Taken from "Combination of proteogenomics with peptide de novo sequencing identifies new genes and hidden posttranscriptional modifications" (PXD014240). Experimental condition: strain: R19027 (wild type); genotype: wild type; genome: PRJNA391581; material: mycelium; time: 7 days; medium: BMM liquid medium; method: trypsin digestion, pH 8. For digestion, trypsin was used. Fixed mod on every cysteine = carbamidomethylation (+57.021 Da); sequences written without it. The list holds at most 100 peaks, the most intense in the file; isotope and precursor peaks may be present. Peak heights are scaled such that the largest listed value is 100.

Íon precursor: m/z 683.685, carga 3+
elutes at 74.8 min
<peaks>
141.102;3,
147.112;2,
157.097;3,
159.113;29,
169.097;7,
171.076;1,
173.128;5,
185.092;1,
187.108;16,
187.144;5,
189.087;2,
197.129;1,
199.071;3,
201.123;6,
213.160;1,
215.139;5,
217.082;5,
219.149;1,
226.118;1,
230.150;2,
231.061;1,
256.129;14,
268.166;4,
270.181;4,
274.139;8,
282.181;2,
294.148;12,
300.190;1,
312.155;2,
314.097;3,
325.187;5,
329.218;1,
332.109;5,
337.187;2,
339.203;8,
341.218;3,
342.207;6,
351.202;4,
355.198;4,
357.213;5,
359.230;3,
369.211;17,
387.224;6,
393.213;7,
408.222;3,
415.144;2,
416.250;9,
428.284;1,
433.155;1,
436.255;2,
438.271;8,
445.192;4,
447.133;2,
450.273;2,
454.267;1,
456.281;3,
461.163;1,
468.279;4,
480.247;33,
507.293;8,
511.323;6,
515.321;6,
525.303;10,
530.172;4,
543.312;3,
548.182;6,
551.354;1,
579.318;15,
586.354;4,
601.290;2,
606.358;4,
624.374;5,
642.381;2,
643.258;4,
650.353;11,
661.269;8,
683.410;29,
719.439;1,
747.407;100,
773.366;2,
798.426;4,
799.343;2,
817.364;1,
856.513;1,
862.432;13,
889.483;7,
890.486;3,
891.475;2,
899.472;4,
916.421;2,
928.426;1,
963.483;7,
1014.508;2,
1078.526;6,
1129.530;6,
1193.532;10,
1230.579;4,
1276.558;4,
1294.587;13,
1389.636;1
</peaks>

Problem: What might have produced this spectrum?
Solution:
1. SVSIVGVLTDDTDPAVSVM(ox)K 99%

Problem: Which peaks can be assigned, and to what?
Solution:
- y1, 147.112
- internal-VG, 157.097
- a2, 159.113
- b2-H2O, 169.097
- internal-SI-CO, 173.128
- b2, 187.108
- internal-LT-CO, 187.144
- internal-TD-CO, 189.087
- internal-LT-H2O, 197.129
- internal-TD-H2O, 199.071
- internal-SI, 201.123
- internal-IV, 213.160
- internal-LT, 215.139
- internal-TD, 217.082
- y2-CH4SO, 230.150
- internal-DD, 231.061
- b3-H2O, 256.129
- internal-PAV, 268.166
- internal-IVG, 270.181
- b3, 274.139
- internal-VSI-H2O, 282.181
- y2, 294.148
- internal-VSI, 300.190
- internal-TDD-H2O, 314.097
- y3-CH4SO, 329.218
- internal-TDD, 332.109
- internal-PAVS, 355.198
- internal-SIVG, 357.213
- a4, 359.230
- b4-H2O, 369.211
- b4, 387.224
- y3, 393.213
- y4-CH4SO, 416.250
- internal-TDDT, 433.155
- internal-LTDD, 445.192
- internal-DDTD, 447.133
- internal-PAVSV, 454.267
- b5-H2O, 468.279
- y4, 480.247
- a6, 515.321
- b6-H2O, 525.303
- b6, 543.312
- y5, 579.318
- y6-CH4SO, 586.354
- b7-H2O, 624.374
- b7, 642.381
- y6, 650.353
- y7-CH4SO, 683.410
- y7, 747.407
- b9, 856.513
- y8, 862.432
- y9, 963.483
- y10-CH4SO, 1014.508
- y11-CH4SO, 1129.530
- y11, 1193.532
- y12-CH4SO, 1230.579
- y12, 1294.587

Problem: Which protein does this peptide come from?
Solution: 26S proteasome regulatory subunit 4 homolog (SMACR_03926, A0A8S8ZW13), residues 175 to 194.